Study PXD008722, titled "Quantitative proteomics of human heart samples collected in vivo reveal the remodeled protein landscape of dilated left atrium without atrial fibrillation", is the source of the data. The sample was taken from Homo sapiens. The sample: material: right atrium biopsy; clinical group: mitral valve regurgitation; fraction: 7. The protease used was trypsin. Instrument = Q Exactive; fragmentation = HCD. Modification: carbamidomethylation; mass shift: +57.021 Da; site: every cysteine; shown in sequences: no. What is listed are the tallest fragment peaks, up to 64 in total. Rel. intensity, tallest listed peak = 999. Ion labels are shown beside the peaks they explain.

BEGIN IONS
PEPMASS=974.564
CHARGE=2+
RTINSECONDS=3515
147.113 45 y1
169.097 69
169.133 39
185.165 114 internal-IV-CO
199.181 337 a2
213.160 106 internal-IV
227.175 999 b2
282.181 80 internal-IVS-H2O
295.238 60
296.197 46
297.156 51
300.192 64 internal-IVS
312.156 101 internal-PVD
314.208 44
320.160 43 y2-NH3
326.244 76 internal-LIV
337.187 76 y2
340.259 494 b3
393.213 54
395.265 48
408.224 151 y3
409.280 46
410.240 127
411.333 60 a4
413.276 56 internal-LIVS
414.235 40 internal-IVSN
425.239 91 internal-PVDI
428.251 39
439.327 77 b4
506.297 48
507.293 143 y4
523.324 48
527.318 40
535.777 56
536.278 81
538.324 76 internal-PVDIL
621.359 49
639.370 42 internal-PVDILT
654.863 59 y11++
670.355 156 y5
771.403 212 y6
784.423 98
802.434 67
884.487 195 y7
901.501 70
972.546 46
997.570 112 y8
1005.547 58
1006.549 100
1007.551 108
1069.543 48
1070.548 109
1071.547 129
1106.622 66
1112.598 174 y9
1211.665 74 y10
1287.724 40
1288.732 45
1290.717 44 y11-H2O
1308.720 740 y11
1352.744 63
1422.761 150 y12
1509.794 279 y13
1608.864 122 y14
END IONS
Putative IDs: {"LLIVSNPVDILTYVAW[+3.9949]K": "good"}
PTMs: oxidation to kynurenine on W16
Formula: C93H150N20O25
Matched intensity: 74%
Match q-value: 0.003